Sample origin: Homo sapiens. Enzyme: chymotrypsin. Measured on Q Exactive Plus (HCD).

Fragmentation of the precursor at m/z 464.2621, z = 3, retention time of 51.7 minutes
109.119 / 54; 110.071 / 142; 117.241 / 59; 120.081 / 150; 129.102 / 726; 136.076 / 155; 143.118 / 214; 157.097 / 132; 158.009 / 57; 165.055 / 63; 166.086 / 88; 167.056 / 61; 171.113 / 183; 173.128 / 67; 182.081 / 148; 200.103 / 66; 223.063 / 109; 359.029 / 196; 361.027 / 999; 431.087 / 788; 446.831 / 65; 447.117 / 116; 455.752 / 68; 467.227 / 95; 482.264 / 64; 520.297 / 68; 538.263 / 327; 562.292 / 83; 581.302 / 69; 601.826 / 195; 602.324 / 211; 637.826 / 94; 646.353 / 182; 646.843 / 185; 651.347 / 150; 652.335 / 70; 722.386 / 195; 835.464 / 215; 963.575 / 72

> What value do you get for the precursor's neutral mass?
1389.764 Da; that is (m/z − 1.00728) times 3.

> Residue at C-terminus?
Tyrosine, written Y.

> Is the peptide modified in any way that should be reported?
No, there is none to report.

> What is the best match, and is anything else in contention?
VAQEKLAIAERY
Reliability: confident

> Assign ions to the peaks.
- y1+, 182.081
- y3+, 467.227
- y4+, 538.263
- y5+, 651.347
- y6+, 722.386
- y7+, 835.464
- y8+, 963.575
- y11++, 646.353
- b2+, 171.113
- y10-H2O++, 601.826
- y10-NH3++, 602.324
- a2+, 143.118
- immonium Y, 136.076

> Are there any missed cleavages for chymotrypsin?
The count is 1, after L6.

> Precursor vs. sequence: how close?
Calculation gives m/z 464.2611, hence an error of +2.1 ppm.